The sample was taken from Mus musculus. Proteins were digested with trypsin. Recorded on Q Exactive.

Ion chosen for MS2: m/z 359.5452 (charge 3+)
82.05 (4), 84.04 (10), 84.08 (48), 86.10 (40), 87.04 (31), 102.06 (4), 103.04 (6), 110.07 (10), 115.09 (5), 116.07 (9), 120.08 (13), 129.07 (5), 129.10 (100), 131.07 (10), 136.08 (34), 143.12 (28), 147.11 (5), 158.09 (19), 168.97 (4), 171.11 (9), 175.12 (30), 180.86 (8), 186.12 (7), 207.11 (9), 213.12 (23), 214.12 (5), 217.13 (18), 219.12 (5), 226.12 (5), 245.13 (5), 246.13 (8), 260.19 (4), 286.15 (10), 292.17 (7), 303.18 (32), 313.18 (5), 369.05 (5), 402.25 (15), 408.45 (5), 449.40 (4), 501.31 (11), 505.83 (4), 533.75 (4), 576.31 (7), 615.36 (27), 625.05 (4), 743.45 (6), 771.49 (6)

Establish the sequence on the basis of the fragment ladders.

The precursor at m/z 359.5452 with charge 3+ has a neutral mass of 1075.614 Da.

y ladder, starting at 19.018 for water plus a proton, read from the C-terminus:
y1 175.12: +156.10 = R
y 303.18: +128.06 = maybe Q, or A + G; order not shown
y 402.25: +99.07 = V
y 501.31: +99.06 = V
y 615.36: +114.05 = N
y 743.45: +128.09 = K
Last y -> MH+ (whole peptide): 333.17 = an open gap

The b ions, taken from the N-terminus, build up from a proton (1.007):
b2 171.11: +170.10 = maybe A + V, or G + L/I; order not shown
b 576.31: +405.20 = an open gap

Joining the ladders at b 171.11 and y 743.45: 163.07 = Y

So far the sequence reads {170.10}YKNVV{128.06}R, with masses in place of the unread parts.

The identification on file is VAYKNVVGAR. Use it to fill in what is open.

Gap 170.10 -> VA (170.106)
Gap 128.06 -> GA (128.059)
Whole peptide: calculated 1075.614 Da, measured 1075.614.

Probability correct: 0.99
Peaks accounted for:
84.08: Imm-K-NH3
136.08: Imm-Y
143.12: a2
158.09: y1-NH3
171.11: b2
175.12: y1
286.15: y3-NH3
303.18: y3
402.25: y4
501.31: y5
576.31: b5
615.36: y6
743.45: y7